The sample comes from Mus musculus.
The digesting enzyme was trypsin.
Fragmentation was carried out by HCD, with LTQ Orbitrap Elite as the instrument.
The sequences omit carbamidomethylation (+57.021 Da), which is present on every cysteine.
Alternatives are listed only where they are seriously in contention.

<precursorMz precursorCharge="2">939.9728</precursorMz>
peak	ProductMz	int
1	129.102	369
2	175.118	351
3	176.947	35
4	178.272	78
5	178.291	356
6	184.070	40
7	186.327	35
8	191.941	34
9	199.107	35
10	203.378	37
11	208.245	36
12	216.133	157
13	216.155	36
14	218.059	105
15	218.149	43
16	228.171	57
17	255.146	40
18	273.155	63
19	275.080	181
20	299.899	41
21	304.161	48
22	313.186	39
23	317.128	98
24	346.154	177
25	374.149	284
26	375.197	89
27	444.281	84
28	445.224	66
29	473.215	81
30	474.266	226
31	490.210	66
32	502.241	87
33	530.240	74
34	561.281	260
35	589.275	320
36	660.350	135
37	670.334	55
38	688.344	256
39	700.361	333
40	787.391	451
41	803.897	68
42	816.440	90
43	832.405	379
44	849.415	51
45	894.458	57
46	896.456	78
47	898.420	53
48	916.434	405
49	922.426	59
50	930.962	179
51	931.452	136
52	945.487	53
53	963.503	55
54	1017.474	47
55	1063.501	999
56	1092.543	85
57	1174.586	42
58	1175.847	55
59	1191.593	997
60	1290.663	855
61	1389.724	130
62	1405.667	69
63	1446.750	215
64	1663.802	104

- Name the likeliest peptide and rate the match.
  {"SKGCGVVKFESPEVAER": "confident, 99%"}

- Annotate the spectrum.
  175.118 y1 | 199.107 b2-NH3 | 216.133 b2 | 218.059 int(GC) | 228.171 int(VK) | 255.146 b3-H2O | 273.155 b3 | 275.080 int(GCG) | 304.161 y2 | 317.128 int(CGV) | 346.154 int(KGC) | 374.149 int(GCGV) | 375.197 y3 | 474.266 y4 | 490.210 b5 | 561.281 a6 | 589.275 b6 | 660.350 a7 | 670.334 b7-H2O | 688.344 b7 | 700.361 y6 | 787.391 y7 | 803.897 y14++ | 816.440 b8 | 832.405 y15++ | 896.456 y16++ | 898.420 y8-H2O | 916.434 y8 | 930.962 precursor-H2O++ | 931.452 precursor-NH3++ | 945.487 b9-H2O | 963.503 b9 | 1063.501 y9 | 1092.543 b10 | 1191.593 y10 | 1290.663 y11 | 1389.724 y12 | 1405.667 b13 | 1446.750 y13 | 1663.802 y15

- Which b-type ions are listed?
  b2, b3, b5, b6, b7, b8, b9, b10 and b13.

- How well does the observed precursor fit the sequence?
  Compared with the calculated m/z (939.9726), the error amounts to +0.3 ppm.

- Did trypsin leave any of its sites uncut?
  2, located after K2 and K8.